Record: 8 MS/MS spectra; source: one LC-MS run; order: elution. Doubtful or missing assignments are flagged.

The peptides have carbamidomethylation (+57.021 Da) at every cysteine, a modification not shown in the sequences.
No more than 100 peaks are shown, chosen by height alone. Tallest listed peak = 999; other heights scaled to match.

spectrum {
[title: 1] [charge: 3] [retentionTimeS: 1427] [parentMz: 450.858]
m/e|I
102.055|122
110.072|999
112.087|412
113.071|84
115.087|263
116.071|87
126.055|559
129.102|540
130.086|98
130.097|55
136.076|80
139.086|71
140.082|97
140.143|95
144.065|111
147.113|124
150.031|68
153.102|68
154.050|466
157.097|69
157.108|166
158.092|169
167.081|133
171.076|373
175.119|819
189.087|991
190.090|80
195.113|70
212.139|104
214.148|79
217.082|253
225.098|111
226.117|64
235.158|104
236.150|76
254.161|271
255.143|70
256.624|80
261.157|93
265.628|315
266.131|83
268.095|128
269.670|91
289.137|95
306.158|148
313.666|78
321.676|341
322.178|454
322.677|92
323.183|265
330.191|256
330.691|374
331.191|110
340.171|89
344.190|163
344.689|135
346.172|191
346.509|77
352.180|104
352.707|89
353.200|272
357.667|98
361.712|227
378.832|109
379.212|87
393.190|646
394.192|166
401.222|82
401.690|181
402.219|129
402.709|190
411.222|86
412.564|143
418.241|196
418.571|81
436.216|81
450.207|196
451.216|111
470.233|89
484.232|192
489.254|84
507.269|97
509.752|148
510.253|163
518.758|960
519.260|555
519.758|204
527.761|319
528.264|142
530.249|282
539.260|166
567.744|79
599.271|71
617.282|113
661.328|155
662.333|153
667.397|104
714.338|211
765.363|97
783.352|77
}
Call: SEPRS[Phospho]PSHSMR - 99%
Modifications: phosphorylation on S5; Formula: C50H84N19O21PS; Calculated mass: 1349.5547 Da; Explained intensity: 43%; Bond coverage: 8 of 10; Order not fixed by the main ion series: S1-E2, P3-R4
Annotated peaks: 102.055 [Imm-E], 110.072 [Imm-H], 112.087 [Imm-R-NH3], 157.108 [y1-H2O], 158.092 [y1-NH3], 175.119 [y1], 189.087 [a2], 190.090 [a2 isotope], 217.082 [b2], 256.624 [y4-H2O^2+], 265.628 [y4^2+], 266.131 [y4^2+ isotope], 289.137 [y2-NH3], 306.158 [y2], 357.667 [y6^2+], 378.832 [y9^3+], 393.190 [y3], 394.192 [y3 isotope], 470.233 [b4], 518.758 [y9-H3PO4^2+], 519.260 [y9-H3PO4^2+ isotope], 519.758 [y9-H3PO4^2+ 2nd isotope], 530.249 [y4], 539.260 [b5-H3PO4], 567.744 [y9^2+], 599.271 [y5-H2O], 617.282 [y5], 714.338 [y6], 783.352 [y7-H3PO4]

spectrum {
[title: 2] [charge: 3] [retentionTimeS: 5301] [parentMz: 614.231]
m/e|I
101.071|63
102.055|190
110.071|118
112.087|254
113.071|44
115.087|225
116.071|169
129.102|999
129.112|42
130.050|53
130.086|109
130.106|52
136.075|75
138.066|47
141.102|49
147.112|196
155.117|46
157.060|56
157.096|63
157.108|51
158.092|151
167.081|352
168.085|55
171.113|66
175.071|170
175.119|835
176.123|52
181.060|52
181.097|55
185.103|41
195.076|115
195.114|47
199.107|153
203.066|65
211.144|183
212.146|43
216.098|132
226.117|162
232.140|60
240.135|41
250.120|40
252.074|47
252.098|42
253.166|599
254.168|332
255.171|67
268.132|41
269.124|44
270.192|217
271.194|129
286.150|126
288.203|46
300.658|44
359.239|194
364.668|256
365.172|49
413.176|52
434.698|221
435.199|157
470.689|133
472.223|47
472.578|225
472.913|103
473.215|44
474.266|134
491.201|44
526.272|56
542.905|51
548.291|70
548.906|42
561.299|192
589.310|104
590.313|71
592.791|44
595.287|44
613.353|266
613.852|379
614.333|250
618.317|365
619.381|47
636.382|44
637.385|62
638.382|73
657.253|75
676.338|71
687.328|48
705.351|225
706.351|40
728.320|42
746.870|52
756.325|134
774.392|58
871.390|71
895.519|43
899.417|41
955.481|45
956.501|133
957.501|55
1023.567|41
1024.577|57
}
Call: DSGRGDS[Phospho]VS[Phospho]DSGSDALR - 98%
Modifications: phosphorylation on S7 and phosphorylation on S9; Formula: C63H107N23O37P2; Calculated mass: 1839.6673 Da; Explained intensity: 27%; Bond coverage: 9 of 16; Order not fixed by the main ion series: D1-S2, G3-G5, D6-D10
Annotated peaks: 112.087 [Imm-R-NH3], 129.112 [Imm-R], 157.108 [y1-H2O], 158.092 [y1-NH3], 175.071 [a2], 175.119 [y1], 176.123 [y1 isotope], 203.066 [b2], 270.192 [y2-H2O], 288.203 [y2], 300.658 [y6-H2O^2+], 359.239 [y3], 473.215 [b5], 474.266 [y4], 561.299 [y5], 618.317 [y6], 657.253 [b7-H3PO4], 705.351 [y7], 706.351 [y7 isotope], 756.325 [b8-H3PO4]

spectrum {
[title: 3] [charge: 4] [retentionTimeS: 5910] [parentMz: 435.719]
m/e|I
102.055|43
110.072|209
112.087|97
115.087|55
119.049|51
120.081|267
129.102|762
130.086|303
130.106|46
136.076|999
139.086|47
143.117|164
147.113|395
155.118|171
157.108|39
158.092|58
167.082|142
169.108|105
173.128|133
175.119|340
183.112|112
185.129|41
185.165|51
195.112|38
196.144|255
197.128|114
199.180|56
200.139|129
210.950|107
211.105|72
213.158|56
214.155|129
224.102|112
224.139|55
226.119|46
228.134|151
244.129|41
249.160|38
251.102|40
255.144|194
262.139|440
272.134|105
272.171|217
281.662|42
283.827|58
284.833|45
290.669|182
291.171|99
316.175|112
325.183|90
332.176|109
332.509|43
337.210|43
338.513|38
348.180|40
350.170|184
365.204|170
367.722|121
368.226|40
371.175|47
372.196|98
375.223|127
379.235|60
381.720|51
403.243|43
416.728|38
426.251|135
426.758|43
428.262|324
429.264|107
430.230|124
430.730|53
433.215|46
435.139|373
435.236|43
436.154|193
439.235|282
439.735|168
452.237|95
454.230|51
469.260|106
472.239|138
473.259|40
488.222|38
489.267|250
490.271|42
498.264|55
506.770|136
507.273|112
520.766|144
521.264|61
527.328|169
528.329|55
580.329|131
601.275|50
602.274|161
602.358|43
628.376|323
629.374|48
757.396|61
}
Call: RAHSKS[Phospho]LDYLNLDK - 98%
Modifications: phosphorylation on S6; Formula: C72H119N22O26P; Calculated mass: 1738.8403 Da; Explained intensity: 42%; Bond coverage: 8 of 13; Order not fixed by the main ion series: R1-H3, S6-D8, Y9-L10
Annotated peaks: 110.072 [Imm-H], 112.087 [Imm-R-NH3], 129.102 [y1-H2O], 130.086 [y1-NH3], 130.106 [y1-H2O isotope], 136.076 [Imm-Y], 147.113 [y1], 244.129 [y2-H2O], 262.139 [y2], 281.662 [b5-H2O^2+], 290.669 [b5^2+], 291.171 [b5^2+ isotope], 325.183 [b6-H3PO4^2+], 337.210 [a3], 348.180 [b3-NH3], 365.204 [b3], 375.223 [y3], 381.720 [b7-H3PO4^2+], 439.235 [b8-H3PO4^2+], 439.735 [b8-H3PO4^2+ isotope], 452.237 [b4], 472.239 [y4-NH3], 488.222 [b8^2+], 489.267 [y4], 490.271 [y4 isotope], 520.766 [b9-H3PO4^2+], 521.264 [b9-H3PO4^2+ isotope], 580.329 [b5]

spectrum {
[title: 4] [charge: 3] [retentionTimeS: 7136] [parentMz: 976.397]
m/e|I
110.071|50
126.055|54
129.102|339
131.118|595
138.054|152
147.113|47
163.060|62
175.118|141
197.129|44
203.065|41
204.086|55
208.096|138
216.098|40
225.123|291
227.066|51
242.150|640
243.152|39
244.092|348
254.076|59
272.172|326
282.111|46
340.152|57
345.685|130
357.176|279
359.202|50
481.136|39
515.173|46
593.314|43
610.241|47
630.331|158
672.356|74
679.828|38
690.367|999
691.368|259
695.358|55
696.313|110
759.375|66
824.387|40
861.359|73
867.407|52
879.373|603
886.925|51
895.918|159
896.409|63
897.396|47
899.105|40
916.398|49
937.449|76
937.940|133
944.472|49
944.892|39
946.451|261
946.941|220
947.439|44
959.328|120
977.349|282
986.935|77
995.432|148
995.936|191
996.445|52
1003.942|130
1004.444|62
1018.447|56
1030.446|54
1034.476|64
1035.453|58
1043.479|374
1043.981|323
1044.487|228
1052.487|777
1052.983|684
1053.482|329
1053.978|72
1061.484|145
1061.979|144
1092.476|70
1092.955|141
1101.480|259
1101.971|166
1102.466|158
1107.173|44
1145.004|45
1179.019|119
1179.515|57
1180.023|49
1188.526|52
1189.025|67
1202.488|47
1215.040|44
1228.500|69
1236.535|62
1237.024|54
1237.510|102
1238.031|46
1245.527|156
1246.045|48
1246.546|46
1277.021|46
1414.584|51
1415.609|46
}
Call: LQDS[Phospho]SDPDTGSEEEGSSRLS[Phospho]PPHSPR - 40%; LQDS[Phospho]SDPDTGSEEEGS[Phospho]SRLSPPHSPR - 15%; LQDS[Phospho]SDPDTGSEEEGSS[Phospho]RLSPPHSPR - 15%; LQDSS[Phospho]DPDTGSEEEGSSRLS[Phospho]PPHSPR - 15%; another sequence or form - 15%
These differ only in where the modification sits.
Annotated peaks, assuming the first: 110.071 [Imm-H], 175.118 [y1], 203.065 [SD internal], 216.098 [QD-CO internal], 225.123 [b2-NH3], 242.150 [b2], 243.152 [b2 isotope], 244.092 [QD internal], 272.172 [y2], 340.152 [b3-NH3], 345.685 [y6^2+], 357.176 [b3], 359.202 [y3], 593.314 [y5], 630.331 [y12-H3PO4^2+], 672.356 [y6-H2O], 690.367 [y6], 691.368 [y6 isotope], 867.407 [y16-H3PO4^2+], 895.918 [y17-H3PO4^2+], 916.398 [y16^2+], 946.451 [y18-H3PO4^2+], 995.432 [y18^2+], 995.936 [y18^2+ isotope], 996.445 [y18^2+ 2nd isotope], 1052.487 [y20-H3PO4^2+], 1052.983 [y20-H3PO4^2+ isotope], 1053.482 [y20-H3PO4^2+ 2nd isotope], 1053.978 [y20-H3PO4^2+ 3rd isotope], 1092.476 [y20-H2O^2+], 1092.955 [y20-NH3^2+], 1101.480 [y20^2+], 1202.488 [y22^2+]

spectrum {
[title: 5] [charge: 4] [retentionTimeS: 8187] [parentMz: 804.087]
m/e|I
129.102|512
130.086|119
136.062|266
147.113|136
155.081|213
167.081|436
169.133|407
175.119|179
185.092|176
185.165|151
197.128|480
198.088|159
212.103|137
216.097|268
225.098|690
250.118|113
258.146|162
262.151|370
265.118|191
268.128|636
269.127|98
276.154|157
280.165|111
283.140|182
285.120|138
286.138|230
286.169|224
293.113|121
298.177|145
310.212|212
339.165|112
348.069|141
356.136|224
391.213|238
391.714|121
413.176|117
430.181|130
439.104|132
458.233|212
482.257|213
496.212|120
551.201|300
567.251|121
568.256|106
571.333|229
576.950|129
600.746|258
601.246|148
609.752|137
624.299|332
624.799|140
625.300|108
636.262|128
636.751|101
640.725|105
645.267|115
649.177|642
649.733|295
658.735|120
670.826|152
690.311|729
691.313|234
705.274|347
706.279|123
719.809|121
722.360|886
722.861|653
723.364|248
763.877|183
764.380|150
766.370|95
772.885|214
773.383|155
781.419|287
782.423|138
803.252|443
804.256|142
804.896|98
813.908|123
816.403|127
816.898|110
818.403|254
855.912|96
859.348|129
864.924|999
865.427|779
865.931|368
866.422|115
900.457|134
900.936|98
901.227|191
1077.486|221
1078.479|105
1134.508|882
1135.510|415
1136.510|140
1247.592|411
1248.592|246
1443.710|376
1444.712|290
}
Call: SHMS[Phospho]GS[Phospho]PGPGGSNTAPSTPVIGGSDKPGMEEK - 99%
Modifications: phosphorylation on S4 and phosphorylation on S6; Formula: C125H203N37O54P2S2; Calculated mass: 3212.3193 Da; Explained intensity: 69%; Bond coverage: 14 of 31; Order not fixed by the main ion series: S1-H2, S4-G8, P9-A15, P19-V20, G23-D25, P27-E30
Annotated peaks: 129.102 [y1-H2O], 130.086 [y1-NH3], 147.113 [y1], 155.081 [PG internal], 167.081 [PS-H2O internal], 169.133 [PV-CO internal], 185.092 [PS internal], 197.128 [PV internal], 198.088 [NT-H2O internal], 212.103 [GPG internal], 216.097 [NT internal], 225.098 [b2], 258.146 [y2-H2O], 268.128 [PST-H2O internal], 276.154 [y2], 280.165 [TPV-H2O internal], 286.138 [PST internal], 298.177 [TPV internal], 310.212 [PVI internal], 356.136 [b3], 413.176 [PGGSN internal], 482.257 [PSTPV internal], 551.201 [b12-H3PO4^2+], 576.950 [y17^3+], 624.299 [y12^2+], 624.799 [y12^2+ isotope], 625.300 [y12^2+ 2nd isotope], 649.177 [b6-H3PO4], 658.735 [b14-H3PO4^2+], 690.311 [y6], 691.313 [y6 isotope], 722.360 [y14^2+], 722.861 [y14^2+ isotope], 723.364 [y14^2+ 2nd isotope], 763.877 [y15-H2O^2+], 764.380 [y15-H2O^2+ isotope], 772.885 [y15^2+], 773.383 [y15^2+ isotope], 816.403 [y16^2+], 816.898 [y16^2+ isotope], 818.403 [y7], 855.912 [y17-H2O^2+], 864.924 [y17^2+], 865.427 [y17^2+ isotope], 865.931 [y17^2+ 2nd isotope], 901.227 [b8], 1077.486 [y10], 1134.508 [y11], 1135.510 [y11 isotope], 1136.510 [y11 2nd isotope], 1247.592 [y12], 1248.592 [y12 isotope], 1443.710 [y14], 1444.712 [y14 isotope]

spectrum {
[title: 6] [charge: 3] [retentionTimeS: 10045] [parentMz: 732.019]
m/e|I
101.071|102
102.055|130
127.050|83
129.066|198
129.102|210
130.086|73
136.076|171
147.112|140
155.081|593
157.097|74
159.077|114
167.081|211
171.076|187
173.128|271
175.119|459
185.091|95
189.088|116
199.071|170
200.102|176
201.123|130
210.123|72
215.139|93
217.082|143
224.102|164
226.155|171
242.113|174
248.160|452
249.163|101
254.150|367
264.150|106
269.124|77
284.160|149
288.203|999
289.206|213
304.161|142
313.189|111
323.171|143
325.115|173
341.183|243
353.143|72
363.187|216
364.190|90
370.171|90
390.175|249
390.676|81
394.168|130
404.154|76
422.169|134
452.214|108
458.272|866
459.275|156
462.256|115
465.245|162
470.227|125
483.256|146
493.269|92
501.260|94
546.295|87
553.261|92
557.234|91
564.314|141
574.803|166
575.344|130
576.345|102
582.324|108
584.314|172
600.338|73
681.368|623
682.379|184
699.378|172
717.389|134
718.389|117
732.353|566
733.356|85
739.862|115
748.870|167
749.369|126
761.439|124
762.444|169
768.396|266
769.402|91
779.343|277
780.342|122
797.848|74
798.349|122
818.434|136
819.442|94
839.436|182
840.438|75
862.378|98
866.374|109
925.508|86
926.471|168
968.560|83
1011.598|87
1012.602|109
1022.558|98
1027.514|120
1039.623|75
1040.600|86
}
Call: GAASTLVPGVSETSASPGS[Phospho]PSVR - 99%
Modifications: phosphorylation on S19; Formula: C88H149N26O37P; Calculated mass: 2193.0315 Da; Explained intensity: 40%; Bond coverage: 8 of 22; Order not fixed by the main ion series: G1-A2, S4-L6, P8-A15, P17-S19, P20-V22
Annotated peaks: 101.071 [a2], 102.055 [Imm-E], 129.066 [b2], 175.119 [y1], 200.102 [b3], 224.102 [SPG-H2O internal], 242.113 [SPG internal], 254.150 [VPG internal], 264.150 [y5-H3PO4^2+], 269.124 [b4-H2O], 284.160 [PSV internal], 341.183 [y7-H3PO4^2+], 370.171 [b5-H2O], 390.175 [y7^2+], 390.676 [y7^2+ isotope], 458.272 [y4], 459.275 [y4 isotope], 470.227 [PGVSE internal], 483.256 [b6-H2O], 501.260 [b6], 582.324 [b7-H2O], 584.314 [y6-H3PO4], 600.338 [b7], 681.368 [y7-H3PO4], 748.870 [y16-H3PO4^2+], 749.369 [y16-H3PO4^2+ isotope], 768.396 [y8-H3PO4], 769.402 [y8-H3PO4 isotope], 779.343 [y7], 780.342 [y7 isotope], 839.436 [y9-H3PO4], 840.438 [y9-H3PO4 isotope], 866.374 [y8], 926.471 [y10-H3PO4], 1027.514 [y11-H3PO4]

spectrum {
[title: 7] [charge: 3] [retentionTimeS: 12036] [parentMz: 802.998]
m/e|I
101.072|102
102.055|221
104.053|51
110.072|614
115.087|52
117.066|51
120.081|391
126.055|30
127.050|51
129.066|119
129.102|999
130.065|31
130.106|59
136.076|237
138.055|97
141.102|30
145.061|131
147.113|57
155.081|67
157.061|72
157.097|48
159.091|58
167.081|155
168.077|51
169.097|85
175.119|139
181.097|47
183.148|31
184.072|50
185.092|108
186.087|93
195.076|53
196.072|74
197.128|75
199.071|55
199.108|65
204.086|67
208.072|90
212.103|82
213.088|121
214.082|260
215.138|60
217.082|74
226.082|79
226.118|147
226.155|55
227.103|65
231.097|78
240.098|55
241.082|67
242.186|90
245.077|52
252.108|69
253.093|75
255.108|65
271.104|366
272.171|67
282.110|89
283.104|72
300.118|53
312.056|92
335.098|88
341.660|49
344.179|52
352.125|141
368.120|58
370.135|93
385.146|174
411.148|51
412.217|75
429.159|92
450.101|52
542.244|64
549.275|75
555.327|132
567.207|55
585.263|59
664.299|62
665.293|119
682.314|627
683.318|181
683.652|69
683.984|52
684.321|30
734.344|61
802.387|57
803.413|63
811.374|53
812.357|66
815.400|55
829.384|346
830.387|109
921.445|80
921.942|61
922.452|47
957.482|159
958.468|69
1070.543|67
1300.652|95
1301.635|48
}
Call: SGS[Phospho]SS[Phospho]PDSEITELKFPSINHD - 60%; S[Phospho]GSSS[Phospho]PDSEITELKFPSINHD - 15%; SGS[Phospho]S[Phospho]SPDSEITELKFPSINHD - 10%; SGSS[Phospho]S[Phospho]PDSEITELKFPSINHD - 10%
These differ only in where the modification sits.
Annotated peaks, assuming the first: 102.055 [Imm-E], 110.072 [Imm-H], 117.066 [a2], 120.081 [Imm-F], 127.050 [b2-H2O], 145.061 [b2], 184.072 [y3-H2O^2+], 214.082 [b3-H3PO4], 253.093 [y2-H2O], 271.104 [y2], 282.110 [PDS-H2O internal], 300.118 [PDS internal], 312.056 [b3], 341.660 [y6^2+], 344.179 [EIT internal], 368.120 [y3-NH3], 385.146 [y3], 412.217 [PSIN internal], 429.159 [PDSE internal], 542.244 [PDSEI internal], 549.275 [PSINH internal], 585.263 [y5], 664.299 [y6-H2O], 665.293 [y6-NH3], 682.314 [y6], 683.318 [y6 isotope], 684.321 [y6 2nd isotope], 811.374 [y7-H2O], 812.357 [y7-NH3], 829.384 [y7], 830.387 [y7 isotope], 921.445 [y16^2+], 921.942 [y16^2+ isotope], 922.452 [y16^2+ 2nd isotope], 957.482 [y8], 1300.652 [y11]

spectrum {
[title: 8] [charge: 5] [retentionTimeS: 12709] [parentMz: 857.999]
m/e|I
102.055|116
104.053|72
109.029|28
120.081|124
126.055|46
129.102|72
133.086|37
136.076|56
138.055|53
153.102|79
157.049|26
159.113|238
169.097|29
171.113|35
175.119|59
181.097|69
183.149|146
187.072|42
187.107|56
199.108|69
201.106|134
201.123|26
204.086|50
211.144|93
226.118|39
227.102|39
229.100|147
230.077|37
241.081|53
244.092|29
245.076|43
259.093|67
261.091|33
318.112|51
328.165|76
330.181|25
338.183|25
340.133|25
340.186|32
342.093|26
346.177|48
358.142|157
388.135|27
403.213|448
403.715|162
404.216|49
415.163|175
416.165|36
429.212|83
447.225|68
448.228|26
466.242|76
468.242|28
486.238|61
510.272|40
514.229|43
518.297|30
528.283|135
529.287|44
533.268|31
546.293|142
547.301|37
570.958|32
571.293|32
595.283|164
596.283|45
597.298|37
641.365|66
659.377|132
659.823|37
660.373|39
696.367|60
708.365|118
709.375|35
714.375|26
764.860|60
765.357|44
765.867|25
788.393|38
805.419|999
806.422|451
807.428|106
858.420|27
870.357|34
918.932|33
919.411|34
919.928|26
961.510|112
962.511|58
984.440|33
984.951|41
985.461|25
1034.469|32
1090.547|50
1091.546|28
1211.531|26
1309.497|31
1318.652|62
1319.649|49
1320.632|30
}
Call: SVPTFTVIPEGPRS[Phospho]PS[Phospho]PLMVVDNEEEPMEGVPLEQYR - 25%; SVPT[Phospho]FTVIPEGPRSPS[Phospho]PLMVVDNEEEPMEGVPLEQYR - 15%; SVPTFT[Phospho]VIPEGPRSPS[Phospho]PLMVVDNEEEPMEGVPLEQYR - 15%; SVPT[Phospho]FTVIPEGPRS[Phospho]PSPLMVVDNEEEPMEGVPLEQYR - 15%; another sequence or form - 30%
These differ only in where the modification sits.
Annotated peaks, assuming the first: 102.055 [Imm-E], 104.053 [Imm-M], 120.081 [Imm-F], 136.076 [Imm-Y], 159.113 [a2], 169.097 [b2-H2O], 171.113 [PT-CO internal], 175.119 [y1], 181.097 [PT-H2O internal], 183.149 [IP-CO internal], 187.072 [EG internal], 187.107 [b2], 199.108 [PT internal], 201.106 [PM-CO internal], 201.123 [TV internal], 211.144 [IP internal], 227.102 [PE internal], 229.100 [PM internal], 230.077 [DN internal], 241.081 [EE-H2O internal], 244.092 [NE internal], 259.093 [EE internal], 261.091 [ME internal], 318.112 [MEG internal], 338.183 [y2], 340.133 [EPM-H2O internal], 340.186 [IPE internal], 346.177 [y5-NH3^2+], 358.142 [EPM internal], 388.135 [EEE internal], 403.213 [y6^2+], 403.715 [y6^2+ isotope], 404.216 [y6^2+ 2nd isotope], 415.163 [PMEG internal], 416.165 [PMEG internal isotope], 447.225 [PTFT internal], 448.228 [y3-H2O], 466.242 [y3], 468.242 [PLEQ internal], 514.229 [PMEGV internal], 546.293 [PTFTV internal], 547.301 [PTFTV internal isotope], 595.283 [y4], 596.283 [y4 isotope], 659.377 [PTFTVI internal], 659.823 [y11^2+], 708.365 [y5], 709.375 [y5 isotope], 714.375 [b7-H2O], 788.393 [y6-NH3], 805.419 [y6], 806.422 [y6 isotope], 807.428 [y6 2nd isotope], 961.510 [y8], 962.511 [y8 isotope], 1090.547 [y9], 1091.546 [y9 isotope], 1318.652 [y11], 1319.649 [y11 isotope], 1320.632 [y23-H3PO4^2+]

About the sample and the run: The sample under study is from Homo sapiens. Experimental condition: health: multiple myeloma; strain: AMO-1; extract: phosphopeptide enrichment (Fe3+-IMAC). Protease: trypsin. Instrument and fragmentation method: Q Exactive Plus, HCD.